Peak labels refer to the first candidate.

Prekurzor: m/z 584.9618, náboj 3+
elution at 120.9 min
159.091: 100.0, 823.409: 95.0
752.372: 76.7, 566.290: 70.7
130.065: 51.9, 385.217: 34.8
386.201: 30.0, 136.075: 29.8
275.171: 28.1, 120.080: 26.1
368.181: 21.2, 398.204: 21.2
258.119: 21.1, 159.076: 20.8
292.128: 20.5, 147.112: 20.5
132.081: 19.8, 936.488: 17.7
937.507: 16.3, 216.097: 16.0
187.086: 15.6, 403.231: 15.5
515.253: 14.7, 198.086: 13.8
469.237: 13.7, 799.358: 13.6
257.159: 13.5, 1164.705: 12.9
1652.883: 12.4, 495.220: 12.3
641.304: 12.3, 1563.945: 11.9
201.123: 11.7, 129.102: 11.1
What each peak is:
- y1, 147.112
- y2, 275.171
- y3, 403.231
- y4, 566.290
- y5, 752.372
- y6, 823.409
- y7, 936.488
- b2, 159.076
- y1-H2O, 129.102
- y2-H2O, 257.159
- y3-H2O, 385.217
- y3-NH3, 386.201
- int SQ-H2O, 198.086
- int IS, 201.123
- int SQ, 216.097
- int YQ, 292.128
- immonium Y, 136.075
- immonium W, 159.091
Peptide: ASQGISSWLAWYQQK (0.98)
Modified residues: none
Chemical formula: C81H117N21O23
Monoisotopic mass: 1751.8631 Da
Precursor mass error: +0.3 ppm
Backbone bonds with an ion: 8 of 14
Stretches of unproven order: A1-S2, Q3-W8

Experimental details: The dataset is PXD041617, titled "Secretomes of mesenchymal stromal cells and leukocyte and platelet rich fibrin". Species sampled: Homo sapiens. Sample details: material: L-PRF conditioned medium; extract: conditioned medium, 3 kDa ultrafiltration. Protease used: trypsin. Setup: LTQ Orbitrap Elite, HCD.